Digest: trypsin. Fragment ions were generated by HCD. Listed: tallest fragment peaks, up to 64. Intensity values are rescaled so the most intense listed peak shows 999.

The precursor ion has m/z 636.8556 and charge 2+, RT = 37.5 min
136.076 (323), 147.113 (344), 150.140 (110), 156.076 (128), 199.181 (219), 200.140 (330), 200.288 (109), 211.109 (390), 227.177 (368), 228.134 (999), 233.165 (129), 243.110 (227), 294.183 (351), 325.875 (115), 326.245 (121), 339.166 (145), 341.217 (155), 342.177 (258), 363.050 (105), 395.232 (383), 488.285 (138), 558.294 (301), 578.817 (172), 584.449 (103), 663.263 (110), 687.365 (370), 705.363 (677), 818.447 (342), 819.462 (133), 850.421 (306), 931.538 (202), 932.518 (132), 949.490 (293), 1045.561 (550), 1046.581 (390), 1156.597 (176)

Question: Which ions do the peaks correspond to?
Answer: 136.076 immonium Y; 147.113 y1; 199.181 int(LL-CO); 200.140 a2; 211.109 b2-NH3; 227.177 int(LL); 228.134 b2; 243.110 int(QN); 294.183 y2; 341.217 int(NLL); 342.177 b3; 395.232 y3; 488.285 int(NLLF); 558.294 y4; 705.363 y5; 818.447 y6; 931.538 y7; 1045.561 y8; 1156.597 y9-NH3

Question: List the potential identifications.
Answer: VQNLLFYTFK
Certainty: firm
Also possible: none in contention

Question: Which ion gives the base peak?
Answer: The signal at m/z 228.134 is annotated b2: the first 2 residues (VQ), charge 1+.

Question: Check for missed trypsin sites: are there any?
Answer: It has none.

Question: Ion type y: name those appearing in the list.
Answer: y1, y2, y3, y4, y5, y6, y7 and y8.